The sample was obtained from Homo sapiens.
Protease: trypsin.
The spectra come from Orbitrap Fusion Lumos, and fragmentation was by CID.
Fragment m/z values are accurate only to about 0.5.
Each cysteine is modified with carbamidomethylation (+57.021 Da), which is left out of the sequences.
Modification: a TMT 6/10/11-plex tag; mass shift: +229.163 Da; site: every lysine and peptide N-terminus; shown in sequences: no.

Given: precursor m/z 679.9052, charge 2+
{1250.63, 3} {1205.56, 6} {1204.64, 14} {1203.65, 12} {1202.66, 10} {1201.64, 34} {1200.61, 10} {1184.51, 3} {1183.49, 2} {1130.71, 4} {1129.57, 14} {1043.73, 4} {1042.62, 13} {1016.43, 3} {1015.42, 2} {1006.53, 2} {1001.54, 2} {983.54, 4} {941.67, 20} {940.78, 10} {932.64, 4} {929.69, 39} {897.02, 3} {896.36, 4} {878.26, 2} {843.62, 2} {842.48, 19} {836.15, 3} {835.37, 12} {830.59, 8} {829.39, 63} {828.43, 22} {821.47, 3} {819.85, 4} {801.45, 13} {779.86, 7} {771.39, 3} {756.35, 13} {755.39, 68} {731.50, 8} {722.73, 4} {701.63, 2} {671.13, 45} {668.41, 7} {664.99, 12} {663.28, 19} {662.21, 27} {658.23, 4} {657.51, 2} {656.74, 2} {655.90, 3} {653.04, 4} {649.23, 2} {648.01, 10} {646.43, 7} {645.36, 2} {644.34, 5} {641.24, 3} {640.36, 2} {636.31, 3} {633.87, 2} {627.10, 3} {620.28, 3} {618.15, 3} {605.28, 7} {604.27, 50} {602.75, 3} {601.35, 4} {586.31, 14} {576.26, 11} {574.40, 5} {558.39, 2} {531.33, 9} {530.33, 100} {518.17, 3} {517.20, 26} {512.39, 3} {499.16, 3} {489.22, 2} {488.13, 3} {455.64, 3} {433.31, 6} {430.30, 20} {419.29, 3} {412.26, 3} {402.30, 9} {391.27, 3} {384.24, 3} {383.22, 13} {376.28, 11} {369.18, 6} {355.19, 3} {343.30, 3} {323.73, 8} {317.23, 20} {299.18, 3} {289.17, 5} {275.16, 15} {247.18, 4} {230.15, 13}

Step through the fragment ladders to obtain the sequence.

The precursor's neutral mass is 1357.796 Da, given m/z 679.9052 and charge 2+.

Stepping through the y ions from the C-terminus, beginning from water plus a proton (19.018):
y1 376.28: +357.26 = K(+229.16)
y2 433.31: +57.03 = G
y3 530.33: +97.02 = P
y5 755.39: +225.06 = a gap that may be P + Q (this step gives no order)
y6 842.48: +87.09 = S
y7 929.69: +87.21 = S
y8 1042.62: +112.93 = L/I
MH+ minus the last y ion: 316.18 = S with the terminal +229.16

We read the b series from the N-terminus, starting from a proton (1.007):
b1 317.23: +316.22 = S with the terminal +229.16
b2 430.30: +113.07 = L/I
b3 517.20: +86.90 = S
b4 604.27: +87.07 = S
b6 829.39: +225.12 = a gap that may be P + Q (this step gives no order)
b8 983.54: +154.15 = a gap that may be G + P (this step gives no order)
MH+ less water exceeds the last b ion by 357.25, corresponding to K(+229.16)

Result: SLSS[225.12 Da]PGK, incomplete where a mass is shown. L = Leu or Ile.

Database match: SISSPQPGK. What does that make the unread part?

225.12 = PQ (calculated 225.111)
Whole peptide: calculated 1357.797 Da, measured 1357.796.

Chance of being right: 0.99
Identified fragments:
y3: 530.33
y5: 755.39
b6: 829.39
b4: 604.27
precursor-H2O^2: 671.13
y7: 929.69
b3: 517.20
b2: 430.30
b1: 317.23
y6: 842.48
b4-H2O: 586.31
y5 iso1: 756.35
a6: 801.45
y8: 1042.62
y1: 376.28
a2: 402.30
y3 iso1: 531.33
b6 iso1: 830.59
b4 iso1: 605.28
y2: 433.31
a1: 289.17
b8: 983.54
y8 iso1: 1043.73
b3 iso1: 518.17
b2-H2O: 412.26
y3-H2O: 512.39
y4-H2O: 640.36
y6 iso1: 843.62